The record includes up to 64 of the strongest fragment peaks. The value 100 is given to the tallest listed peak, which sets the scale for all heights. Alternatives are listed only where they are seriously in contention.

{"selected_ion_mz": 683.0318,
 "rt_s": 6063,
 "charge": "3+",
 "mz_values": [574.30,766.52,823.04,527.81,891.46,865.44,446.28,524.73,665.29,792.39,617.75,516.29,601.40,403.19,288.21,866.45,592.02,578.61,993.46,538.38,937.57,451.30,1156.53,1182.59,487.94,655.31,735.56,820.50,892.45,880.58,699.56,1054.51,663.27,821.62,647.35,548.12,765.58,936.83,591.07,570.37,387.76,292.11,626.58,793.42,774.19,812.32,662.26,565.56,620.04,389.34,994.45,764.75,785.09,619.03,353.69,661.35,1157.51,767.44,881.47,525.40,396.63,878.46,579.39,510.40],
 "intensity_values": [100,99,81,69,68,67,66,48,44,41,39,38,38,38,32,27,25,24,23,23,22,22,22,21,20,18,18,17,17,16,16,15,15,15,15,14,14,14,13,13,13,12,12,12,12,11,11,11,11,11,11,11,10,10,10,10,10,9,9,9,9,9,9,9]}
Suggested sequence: [+304.2071]-SGLTEVYQWYLDLR
ID confidence: 0.99
Alternative assignments: nothing close
Modified residues: a TMTpro tag on the N-terminus; Chemical formula: C89[13C]7H144N20[15N]2O27; Mass error: -0.5 ppm; Intensity explained: 49%; Bonds covered: 8 of 13; Organism: Homo sapiens; Neutral mass: 2046.074 Da
Fragment annotation: y2 288.21; y3 403.19; y4 516.29; b7 2+ 527.81; b8 2+ 592.02; y5-H2O 661.35; y5-NH3 662.26; b4 663.27; b10 2+ 766.52; b5 792.39; b5 13C 793.42; b11 2+ 823.04; y6 865.44; y6 13C 866.45; b12 2+ 880.58; b6 891.46; b6 13C 892.45; y7 993.46; y7 13C 994.45; b7 1054.51; y8 1156.53; y8 13C 1157.51; b8 1182.59

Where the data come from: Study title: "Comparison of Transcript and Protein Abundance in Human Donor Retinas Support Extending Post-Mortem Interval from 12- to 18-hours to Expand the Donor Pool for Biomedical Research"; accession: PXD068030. The specimen is from Homo sapiens. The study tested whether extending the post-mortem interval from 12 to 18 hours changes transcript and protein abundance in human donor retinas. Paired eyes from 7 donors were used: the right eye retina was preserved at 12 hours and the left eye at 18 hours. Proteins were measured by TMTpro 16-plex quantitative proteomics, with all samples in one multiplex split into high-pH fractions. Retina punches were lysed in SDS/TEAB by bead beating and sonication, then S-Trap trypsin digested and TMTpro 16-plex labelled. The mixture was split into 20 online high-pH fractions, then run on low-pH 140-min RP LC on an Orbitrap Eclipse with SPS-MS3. The sample: material: retina (macular punch inferior to fovea); mixed in multiplex: post-mortem interval 12 h and 18 h, 7 donors; fraction: high pH fraction 31% acetonitrile. Protein cleavage by trypsin. Spectra from Orbitrap Eclipse, fragmentation method CID. Expect fragment mass errors of up to 0.5 m/z.